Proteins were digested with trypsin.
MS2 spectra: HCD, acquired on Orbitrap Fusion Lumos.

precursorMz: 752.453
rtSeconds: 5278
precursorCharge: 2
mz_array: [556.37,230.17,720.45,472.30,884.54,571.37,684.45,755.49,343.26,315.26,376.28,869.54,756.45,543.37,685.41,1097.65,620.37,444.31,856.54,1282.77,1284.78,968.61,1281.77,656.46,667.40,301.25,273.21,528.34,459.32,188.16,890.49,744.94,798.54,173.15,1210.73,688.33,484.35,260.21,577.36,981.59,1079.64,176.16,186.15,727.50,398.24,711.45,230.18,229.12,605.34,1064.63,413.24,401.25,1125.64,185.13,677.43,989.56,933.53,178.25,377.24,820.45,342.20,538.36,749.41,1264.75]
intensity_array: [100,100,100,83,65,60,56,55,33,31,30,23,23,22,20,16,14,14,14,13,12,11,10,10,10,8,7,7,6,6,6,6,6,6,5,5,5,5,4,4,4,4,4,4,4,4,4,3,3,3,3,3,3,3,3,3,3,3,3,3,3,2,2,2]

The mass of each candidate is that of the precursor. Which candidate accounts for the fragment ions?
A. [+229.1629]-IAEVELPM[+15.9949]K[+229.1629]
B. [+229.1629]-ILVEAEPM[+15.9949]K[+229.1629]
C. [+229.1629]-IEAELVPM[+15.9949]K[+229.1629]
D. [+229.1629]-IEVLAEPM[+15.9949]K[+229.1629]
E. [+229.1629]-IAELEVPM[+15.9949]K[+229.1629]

D fits best.

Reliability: very high
Ion assignments: 185.13 = int LA, 229.12 = int EV, 230.17 = whole tag, 315.26 = a1, 342.20 = int EVL, 343.26 = b1, 376.28 = y1, 413.24 = int EVLA, 444.31 = a2, 459.32 = y2-CH4SO, 472.30 = b2, 543.37 = a3, 556.37 = y3-CH4SO, 571.37 = b3, 620.37 = y3, 656.46 = a4, 684.45 = b4, 685.41 = y4-CH4SO, 720.45 = p-CH4SO^2, 727.50 = a5, 749.41 = y4, 755.49 = b5, 756.45 = y5-CH4SO, 820.45 = y5, 856.54 = a6, 869.54 = y6-CH4SO, 884.54 = b6, 933.53 = y6, 968.61 = y7-CH4SO, 981.59 = b7, 1064.63 = b8-CH4SO, 1097.65 = y8-CH4SO